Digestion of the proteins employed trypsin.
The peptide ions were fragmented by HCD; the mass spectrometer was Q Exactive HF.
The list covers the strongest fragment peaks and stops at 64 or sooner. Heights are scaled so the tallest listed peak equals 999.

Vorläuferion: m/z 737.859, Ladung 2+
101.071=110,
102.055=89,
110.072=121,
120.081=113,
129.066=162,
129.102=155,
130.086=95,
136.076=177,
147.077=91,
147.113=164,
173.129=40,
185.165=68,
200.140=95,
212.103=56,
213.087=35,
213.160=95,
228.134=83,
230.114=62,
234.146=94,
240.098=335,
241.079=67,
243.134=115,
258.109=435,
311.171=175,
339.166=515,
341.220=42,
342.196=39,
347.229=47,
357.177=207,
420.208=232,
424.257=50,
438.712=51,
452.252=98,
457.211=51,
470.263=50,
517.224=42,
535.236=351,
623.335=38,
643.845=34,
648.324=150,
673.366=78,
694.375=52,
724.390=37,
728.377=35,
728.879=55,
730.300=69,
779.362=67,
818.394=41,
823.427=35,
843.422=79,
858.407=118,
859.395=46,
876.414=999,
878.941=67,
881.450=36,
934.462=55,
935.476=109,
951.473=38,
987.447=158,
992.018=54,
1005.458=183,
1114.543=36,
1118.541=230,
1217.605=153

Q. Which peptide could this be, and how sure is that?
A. EQVLEPMLN[+0.9840]GTDK
Match confidence: firm

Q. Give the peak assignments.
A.
101.071,imm Q
102.055,a1
129.102,y1-H2O
130.086,y1-NH3
147.113,y1
185.165,internal VL-CO
200.140,internal QV-CO
213.160,internal VL
228.134,internal QV
230.114,a2
240.098,b2-H2O
241.079,b2-NH3
243.134,internal LE
258.109,b2
339.166,b3-H2O
341.220,internal QVL
357.177,b3
420.208,y4
438.712,y8++
452.252,b4-H2O
457.211,internal PMLN[+0.9840]
470.263,b4
517.224,y5-H2O
535.236,y5
648.324,y6
779.362,y7
858.407,y8-H2O
859.395,y8-NH3
876.414,y8
987.447,y9-H2O
1005.458,y9
1118.541,y10
1217.605,y11

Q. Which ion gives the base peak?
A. m/z: 876.414 | Ion: y8 | Description: the last 8 residues (PMLNGTDK), charge 1+